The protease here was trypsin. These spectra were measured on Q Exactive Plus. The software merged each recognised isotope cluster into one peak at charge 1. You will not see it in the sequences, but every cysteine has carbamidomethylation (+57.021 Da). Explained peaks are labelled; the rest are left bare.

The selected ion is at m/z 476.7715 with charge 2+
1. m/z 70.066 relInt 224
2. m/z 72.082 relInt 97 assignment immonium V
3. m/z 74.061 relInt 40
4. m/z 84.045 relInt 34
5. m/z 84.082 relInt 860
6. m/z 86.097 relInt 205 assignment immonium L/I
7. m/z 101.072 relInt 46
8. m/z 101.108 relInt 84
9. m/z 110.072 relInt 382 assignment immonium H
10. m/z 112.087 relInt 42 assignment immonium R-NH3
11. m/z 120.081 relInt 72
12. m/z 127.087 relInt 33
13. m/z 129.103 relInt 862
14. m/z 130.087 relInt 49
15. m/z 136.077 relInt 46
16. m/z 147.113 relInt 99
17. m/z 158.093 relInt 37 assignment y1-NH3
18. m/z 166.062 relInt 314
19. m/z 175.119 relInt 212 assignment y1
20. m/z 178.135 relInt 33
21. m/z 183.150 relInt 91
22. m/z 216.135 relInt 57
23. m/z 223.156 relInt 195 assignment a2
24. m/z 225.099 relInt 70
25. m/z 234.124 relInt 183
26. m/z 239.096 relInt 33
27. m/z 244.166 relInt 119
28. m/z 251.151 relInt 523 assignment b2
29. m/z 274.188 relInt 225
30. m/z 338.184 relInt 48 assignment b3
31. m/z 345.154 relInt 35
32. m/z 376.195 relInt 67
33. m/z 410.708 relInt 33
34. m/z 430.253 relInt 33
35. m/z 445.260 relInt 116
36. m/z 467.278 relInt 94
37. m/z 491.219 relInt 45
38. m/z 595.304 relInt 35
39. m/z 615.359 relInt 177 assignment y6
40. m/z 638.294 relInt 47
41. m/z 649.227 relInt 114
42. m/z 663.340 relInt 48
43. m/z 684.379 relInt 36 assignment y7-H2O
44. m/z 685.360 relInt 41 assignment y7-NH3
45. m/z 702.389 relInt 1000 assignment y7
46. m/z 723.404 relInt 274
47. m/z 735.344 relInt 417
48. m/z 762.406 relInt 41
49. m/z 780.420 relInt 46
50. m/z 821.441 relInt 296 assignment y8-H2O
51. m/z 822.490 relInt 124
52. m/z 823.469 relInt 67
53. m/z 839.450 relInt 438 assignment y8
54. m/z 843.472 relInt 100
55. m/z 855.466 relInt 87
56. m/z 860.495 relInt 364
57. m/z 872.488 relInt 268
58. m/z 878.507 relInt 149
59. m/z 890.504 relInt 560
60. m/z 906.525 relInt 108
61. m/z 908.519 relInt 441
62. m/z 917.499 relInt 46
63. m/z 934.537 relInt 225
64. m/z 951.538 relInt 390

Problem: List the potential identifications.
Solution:
1. IHSGLVGNR, high

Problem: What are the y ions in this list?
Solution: y1, y6, y7 and y8.

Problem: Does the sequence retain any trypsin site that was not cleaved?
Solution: Missed cleavages: none.

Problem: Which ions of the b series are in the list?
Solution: b2 and b3.

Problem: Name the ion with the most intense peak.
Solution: m/z 702.389, ion y7, the last 7 residues (SGLVGNR), charge 1+.